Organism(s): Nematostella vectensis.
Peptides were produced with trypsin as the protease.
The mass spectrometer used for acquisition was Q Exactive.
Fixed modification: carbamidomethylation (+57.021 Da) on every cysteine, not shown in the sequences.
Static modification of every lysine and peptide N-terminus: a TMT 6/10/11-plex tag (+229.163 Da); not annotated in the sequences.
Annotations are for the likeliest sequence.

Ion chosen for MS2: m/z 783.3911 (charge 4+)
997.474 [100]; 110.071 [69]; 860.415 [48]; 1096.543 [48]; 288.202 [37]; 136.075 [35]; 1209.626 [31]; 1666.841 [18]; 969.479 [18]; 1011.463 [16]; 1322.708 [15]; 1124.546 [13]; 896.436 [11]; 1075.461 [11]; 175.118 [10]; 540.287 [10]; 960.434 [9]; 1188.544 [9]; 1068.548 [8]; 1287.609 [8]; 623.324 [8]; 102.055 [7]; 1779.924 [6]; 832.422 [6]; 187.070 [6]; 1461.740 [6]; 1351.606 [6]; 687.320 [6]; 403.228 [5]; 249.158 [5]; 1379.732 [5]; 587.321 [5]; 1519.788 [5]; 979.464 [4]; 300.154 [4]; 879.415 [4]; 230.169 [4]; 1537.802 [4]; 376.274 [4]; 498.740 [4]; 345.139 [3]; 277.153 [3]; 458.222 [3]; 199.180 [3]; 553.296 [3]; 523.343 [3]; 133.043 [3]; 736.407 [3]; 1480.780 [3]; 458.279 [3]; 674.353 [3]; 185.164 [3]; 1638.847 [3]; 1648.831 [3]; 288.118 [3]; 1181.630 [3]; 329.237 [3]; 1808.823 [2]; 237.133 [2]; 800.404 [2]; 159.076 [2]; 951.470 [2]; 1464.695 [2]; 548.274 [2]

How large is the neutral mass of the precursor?
In daltons, 3129.535, from (m/z − 1.00728) × 4.

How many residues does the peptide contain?
A total of 25 residues.

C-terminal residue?
R, that is, arginine.

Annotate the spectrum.
102.06 = Imm-E, 110.07 = Imm-H, 133.04 = Imm-C(cam), 136.08 = Imm-Y, 159.08 = int. GT, 175.12 = y1, 187.07 = int. GE, 230.17 = tag ion, 237.13 = int. HV, 249.16 = int. LY-28, 277.15 = int. LY, 288.12 = int. TGE, 288.20 = y2, 300.15 = int. GEL, 329.24 = b1, 345.14 = int. GTGE, 403.23 = y3, 458.28 = b2, 540.29 = y4, 587.32 = b3, 623.32 = y5-64, 674.35 = b4, 687.32 = y5, 736.41 = y6-64, 800.40 = y6, 832.42 = a6, 860.42 = b6, 896.44 = y7-64, 960.43 = y7, 969.48 = a7, 979.46 = b7-18, 997.47 = b7, 1011.46 = y8-64, 1068.55 = a8, 1075.46 = y8, 1096.54 = b8, 1124.55 = y9-64, 1181.63 = a9, 1188.54 = y9, 1209.63 = b9, 1287.61 = y10-64, 1322.71 = b10, 1351.61 = y10, 1379.73 = b11, 1464.70 = y11, 1480.78 = b12, 1519.79 = b13-18, 1537.80 = b13, 1638.85 = a14, 1648.83 = b14-18, 1666.84 = b14, 1779.92 = b15, 1808.82 = y15

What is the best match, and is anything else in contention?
{"VEESGEHVILGTGELYLDCIM(+15.99)HDLR": "99%"}

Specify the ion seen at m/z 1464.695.
Assignment for m/z 1464.695: y11, i.e. the last 11 residues (LYLDCIMHDLR), charge 1+.

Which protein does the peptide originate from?
116 kDa U5 small nuclear ribonucleoprotein component (NEMVEDRAFT_v1g189775, A7SGZ8), residues 624 to 648.